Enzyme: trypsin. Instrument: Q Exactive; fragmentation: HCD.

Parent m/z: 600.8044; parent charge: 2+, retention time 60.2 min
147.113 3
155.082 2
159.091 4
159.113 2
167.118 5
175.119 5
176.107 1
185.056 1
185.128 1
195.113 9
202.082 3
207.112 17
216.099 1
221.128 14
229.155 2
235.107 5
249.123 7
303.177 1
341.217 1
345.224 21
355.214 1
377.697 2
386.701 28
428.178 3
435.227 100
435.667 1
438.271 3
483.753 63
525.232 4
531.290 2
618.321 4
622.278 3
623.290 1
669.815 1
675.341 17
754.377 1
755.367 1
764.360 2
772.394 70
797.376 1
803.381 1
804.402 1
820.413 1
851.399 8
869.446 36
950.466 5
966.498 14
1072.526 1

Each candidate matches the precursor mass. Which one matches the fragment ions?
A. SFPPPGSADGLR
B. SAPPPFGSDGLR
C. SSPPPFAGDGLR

A, peptide SFPPPGSADGLR. Matching b and y ions: 12 for A, 2 for B and 2 for C.

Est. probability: 99%
Interpreted peaks: 175.119: y1, 345.224: y3, 531.290: y5, 618.321: y6, 675.341: y7, 772.394: y8, 386.701: y8^2+, 869.446: y9, 435.227: y9^2+, 966.498: y10, 483.753: y10^2+, 235.107: b2, 754.377: y8-18, 755.367: y8-17, 377.697: y8-18^2+, 207.112: a2, 155.082: int(PG), 167.118: int(PP-28), 195.113: int(PP), 216.099: int(GSA), 428.178: int(PGSAD), 525.232: int(PPGSAD)